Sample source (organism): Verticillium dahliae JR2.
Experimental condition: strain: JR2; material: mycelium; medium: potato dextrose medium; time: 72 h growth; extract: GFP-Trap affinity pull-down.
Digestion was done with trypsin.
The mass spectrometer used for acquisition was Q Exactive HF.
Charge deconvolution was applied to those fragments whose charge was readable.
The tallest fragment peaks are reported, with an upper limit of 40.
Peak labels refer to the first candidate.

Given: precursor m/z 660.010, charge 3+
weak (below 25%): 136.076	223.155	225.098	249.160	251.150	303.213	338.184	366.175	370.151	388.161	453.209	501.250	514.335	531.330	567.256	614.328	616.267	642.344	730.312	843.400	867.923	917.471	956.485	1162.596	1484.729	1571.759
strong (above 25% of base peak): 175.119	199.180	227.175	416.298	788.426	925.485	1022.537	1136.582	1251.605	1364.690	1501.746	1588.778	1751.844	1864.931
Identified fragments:
mz,ion
175.119,y1
303.213,y2
416.298,y3
788.426,y6
925.485,y7
1022.537,y8
1136.582,y9
1251.605,y10
1364.690,y11
1501.746,y12
1588.778,y13
1751.844,y14
1864.931,y15
227.175,b2
614.328,b5
956.485,b8
1484.729,y12-NH3
1571.759,y13-NH3
199.180,a2
223.155,internal-HL-CO
225.098,internal-SH
251.150,internal-HL
338.184,internal-SHL
366.175,internal-HLD
370.151,internal-YSH-H2O
388.161,internal-YSH
453.209,internal-SHLD
136.076,imm Y
Candidates:
1) ILYSHLDNPHEQDIKR (confidence 99%)
Mods: none
Explained intensity: 89%
Bond coverage: 13 of 15
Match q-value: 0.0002
Observed mass: 1977.008 Da